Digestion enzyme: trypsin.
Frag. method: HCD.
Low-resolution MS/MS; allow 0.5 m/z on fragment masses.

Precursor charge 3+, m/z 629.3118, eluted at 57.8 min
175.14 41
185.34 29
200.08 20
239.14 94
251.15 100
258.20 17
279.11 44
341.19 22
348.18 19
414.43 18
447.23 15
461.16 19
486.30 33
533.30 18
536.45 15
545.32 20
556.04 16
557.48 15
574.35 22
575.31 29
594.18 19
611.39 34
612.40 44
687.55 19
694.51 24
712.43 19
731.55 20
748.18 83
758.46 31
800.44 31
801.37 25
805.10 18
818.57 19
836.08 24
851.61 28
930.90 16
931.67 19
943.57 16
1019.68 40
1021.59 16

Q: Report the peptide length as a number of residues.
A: 16 residues in total.

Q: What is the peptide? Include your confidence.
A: DYLSADYQVHHAPTLR (confidence 99%)

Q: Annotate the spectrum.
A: y1+ (175.14); y4+ (486.30); y5+ (557.48); y6+ (694.51); y10++ (611.39); y13++ (748.18); b2+ (279.11); b4-H2O+ (461.16); a2+ (251.15)